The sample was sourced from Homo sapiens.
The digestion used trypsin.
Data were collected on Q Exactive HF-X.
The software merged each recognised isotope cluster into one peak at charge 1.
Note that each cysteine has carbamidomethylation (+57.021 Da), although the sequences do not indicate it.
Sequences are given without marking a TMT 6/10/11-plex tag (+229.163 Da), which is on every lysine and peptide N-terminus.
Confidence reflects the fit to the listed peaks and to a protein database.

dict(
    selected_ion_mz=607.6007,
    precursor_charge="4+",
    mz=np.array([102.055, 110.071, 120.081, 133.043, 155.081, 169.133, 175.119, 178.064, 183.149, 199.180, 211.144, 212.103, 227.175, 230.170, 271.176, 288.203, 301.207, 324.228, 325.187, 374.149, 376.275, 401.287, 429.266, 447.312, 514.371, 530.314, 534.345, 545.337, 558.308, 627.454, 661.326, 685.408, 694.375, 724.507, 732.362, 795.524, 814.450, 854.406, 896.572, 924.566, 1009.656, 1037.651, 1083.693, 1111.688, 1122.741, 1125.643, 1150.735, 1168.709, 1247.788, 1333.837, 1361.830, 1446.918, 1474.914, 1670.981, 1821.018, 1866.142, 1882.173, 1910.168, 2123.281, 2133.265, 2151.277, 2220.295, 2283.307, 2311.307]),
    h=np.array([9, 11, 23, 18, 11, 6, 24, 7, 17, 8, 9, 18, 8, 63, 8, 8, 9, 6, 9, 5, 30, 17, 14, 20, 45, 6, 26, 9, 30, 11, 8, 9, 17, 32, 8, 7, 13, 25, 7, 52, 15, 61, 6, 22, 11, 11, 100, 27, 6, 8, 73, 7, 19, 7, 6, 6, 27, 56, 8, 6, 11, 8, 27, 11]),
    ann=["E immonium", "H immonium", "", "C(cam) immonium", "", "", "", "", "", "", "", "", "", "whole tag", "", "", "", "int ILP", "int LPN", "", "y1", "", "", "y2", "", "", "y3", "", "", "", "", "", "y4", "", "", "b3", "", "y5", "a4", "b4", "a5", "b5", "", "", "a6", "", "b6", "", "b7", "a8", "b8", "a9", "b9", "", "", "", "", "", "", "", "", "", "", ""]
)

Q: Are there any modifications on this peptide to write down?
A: Modifications to report: none.

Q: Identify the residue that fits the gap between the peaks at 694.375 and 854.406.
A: They sit 160.031 apart, and that matches cysteine (C) with carbamidomethylation (residue mass 160.031).

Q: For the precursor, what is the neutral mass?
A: 2426.374 Da, found by subtracting 1.00728 from the m/z and multiplying the difference by 4.

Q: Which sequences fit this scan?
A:
1. KAHEILPNLVCCSAK | fairly high

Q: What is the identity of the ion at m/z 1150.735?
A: m/z 1150.735 corresponds to b6, i.e. the first 6 residues (KAHEIL), charge 1+.

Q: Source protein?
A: T-complex protein 1 subunit theta (CCT8, P50990), residues 138 to 152.

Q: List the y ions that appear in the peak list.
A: y1, y2, y3, y4 and y5.